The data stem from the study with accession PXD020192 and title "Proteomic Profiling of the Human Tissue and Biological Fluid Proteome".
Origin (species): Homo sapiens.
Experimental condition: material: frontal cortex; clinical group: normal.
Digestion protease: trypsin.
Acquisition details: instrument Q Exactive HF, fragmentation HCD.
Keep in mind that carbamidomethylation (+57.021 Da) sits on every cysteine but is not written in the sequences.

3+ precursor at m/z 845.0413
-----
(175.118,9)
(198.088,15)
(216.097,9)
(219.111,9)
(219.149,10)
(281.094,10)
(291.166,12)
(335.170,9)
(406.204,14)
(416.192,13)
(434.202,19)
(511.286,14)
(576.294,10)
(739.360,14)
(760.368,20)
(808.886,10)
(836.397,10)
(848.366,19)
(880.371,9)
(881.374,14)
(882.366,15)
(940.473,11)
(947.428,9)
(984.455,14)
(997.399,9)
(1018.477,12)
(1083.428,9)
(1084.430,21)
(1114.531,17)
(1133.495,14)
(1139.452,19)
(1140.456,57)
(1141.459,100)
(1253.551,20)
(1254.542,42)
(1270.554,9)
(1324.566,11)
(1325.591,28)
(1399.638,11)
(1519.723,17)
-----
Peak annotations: 175.118 [y1 +R] | 848.366 [y7] | 947.428 [y8 +V] | 1018.477 [y9 +A] | 1133.495 [y10 +D] | 1270.554 [y11 +H] | 984.455 [y18 2+] | 1399.638 [b12] | 1253.551 [y11-NH3] | 1324.566 [y12-NH3]
Candidates, best first: {"CFEKNEAIQAAHDAVAQEGQCR with an M+1 precursor": "55%", "CFEKN(deam)EAIQAAHDAVAQEGQCR": "15%"}
The 1 Da shift has two readings: isotope or deamidation.
Observed mass: 2532.102 Da (M+1 peak)